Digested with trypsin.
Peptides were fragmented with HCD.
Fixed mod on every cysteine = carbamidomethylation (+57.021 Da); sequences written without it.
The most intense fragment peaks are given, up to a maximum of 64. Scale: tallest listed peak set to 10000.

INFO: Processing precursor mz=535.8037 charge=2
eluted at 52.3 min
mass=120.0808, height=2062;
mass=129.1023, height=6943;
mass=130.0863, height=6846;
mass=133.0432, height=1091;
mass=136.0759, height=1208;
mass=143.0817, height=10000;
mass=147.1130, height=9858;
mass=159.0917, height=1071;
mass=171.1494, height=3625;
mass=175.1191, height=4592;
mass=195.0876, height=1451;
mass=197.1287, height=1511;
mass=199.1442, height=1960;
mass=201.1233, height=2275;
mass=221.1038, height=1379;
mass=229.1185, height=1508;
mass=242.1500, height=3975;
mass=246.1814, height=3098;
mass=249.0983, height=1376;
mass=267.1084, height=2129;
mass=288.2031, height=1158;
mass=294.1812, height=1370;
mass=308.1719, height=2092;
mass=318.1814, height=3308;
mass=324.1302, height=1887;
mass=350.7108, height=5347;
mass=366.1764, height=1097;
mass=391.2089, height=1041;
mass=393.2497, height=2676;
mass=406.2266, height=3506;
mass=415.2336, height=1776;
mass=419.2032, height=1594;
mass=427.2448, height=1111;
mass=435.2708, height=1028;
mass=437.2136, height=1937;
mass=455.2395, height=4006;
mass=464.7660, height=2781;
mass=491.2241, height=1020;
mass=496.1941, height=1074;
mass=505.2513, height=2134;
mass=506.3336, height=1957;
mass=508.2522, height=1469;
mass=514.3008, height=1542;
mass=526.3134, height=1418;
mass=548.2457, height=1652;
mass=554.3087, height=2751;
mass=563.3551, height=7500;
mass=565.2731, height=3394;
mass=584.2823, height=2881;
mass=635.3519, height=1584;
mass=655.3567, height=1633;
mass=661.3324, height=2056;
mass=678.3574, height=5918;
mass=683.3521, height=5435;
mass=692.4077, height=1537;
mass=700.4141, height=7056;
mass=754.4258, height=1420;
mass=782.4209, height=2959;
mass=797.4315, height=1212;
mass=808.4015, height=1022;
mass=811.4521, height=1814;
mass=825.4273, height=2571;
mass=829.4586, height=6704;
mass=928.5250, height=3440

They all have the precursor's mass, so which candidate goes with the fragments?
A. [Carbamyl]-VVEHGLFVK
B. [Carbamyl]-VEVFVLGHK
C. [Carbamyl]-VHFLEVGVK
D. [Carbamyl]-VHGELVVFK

[Carbamyl]-VVEHGLFVK, option A.

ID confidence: 0.99
Interpreted peaks: 120.08 -> Imm-F; 129.10 -> y1-18; 130.09 -> y1-17; 143.08 -> b1; 147.11 -> y1; 195.09 -> HG internal; 201.12 -> VE-28 internal; 229.12 -> VE internal; 242.15 -> b2; 246.18 -> y2; 249.10 -> EH-18 internal; 267.11 -> EH internal; 308.17 -> HGL internal; 318.18 -> GLF internal; 324.13 -> EHG internal; 350.71 -> y6^2; 366.18 -> VEH internal; 393.25 -> y3; 406.23 -> y7-18^2; 415.23 -> y7^2; 437.21 -> EHGL internal; 455.24 -> HGLF internal; 464.77 -> y8^2; 506.33 -> y4; 508.25 -> b4; 563.36 -> y5; 565.27 -> b5; 678.36 -> b6; 700.41 -> y6; 797.43 -> a7; 811.45 -> y7-18; 825.43 -> b7; 829.46 -> y7; 928.53 -> y8